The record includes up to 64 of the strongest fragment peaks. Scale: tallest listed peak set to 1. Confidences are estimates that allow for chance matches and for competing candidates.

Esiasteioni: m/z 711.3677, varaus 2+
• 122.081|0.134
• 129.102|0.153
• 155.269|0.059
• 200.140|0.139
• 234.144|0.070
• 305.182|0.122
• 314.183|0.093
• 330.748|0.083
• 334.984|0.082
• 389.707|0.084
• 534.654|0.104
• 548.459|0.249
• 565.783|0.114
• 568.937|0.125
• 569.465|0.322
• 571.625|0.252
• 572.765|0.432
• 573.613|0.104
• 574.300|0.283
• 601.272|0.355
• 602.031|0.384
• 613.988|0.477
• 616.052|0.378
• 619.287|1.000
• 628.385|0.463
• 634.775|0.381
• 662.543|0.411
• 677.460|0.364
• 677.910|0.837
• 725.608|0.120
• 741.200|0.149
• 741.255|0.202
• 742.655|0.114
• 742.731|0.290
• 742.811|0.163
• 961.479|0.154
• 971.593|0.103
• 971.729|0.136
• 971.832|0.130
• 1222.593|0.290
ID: AKNFDEALEVASK [probable]
Modifications: none
Theoretical neutral mass: 1420.7198 Da
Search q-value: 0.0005
Precursor neutral mass: 1420.721 Da
Assignments: 129.102 -> y1-18, 200.140 -> b2, 234.144 -> y2, 305.182 -> y3, 314.183 -> b3, 961.479 -> y9, 1222.593 -> y11

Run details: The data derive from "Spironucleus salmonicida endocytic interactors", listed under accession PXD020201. Sample from Spironucleus salmonicida. Sample conditions: extract: native anti-HA co-immunoprecipitation eluate. Digestion: trypsin. MS instrument: Orbitrap Fusion Lumos.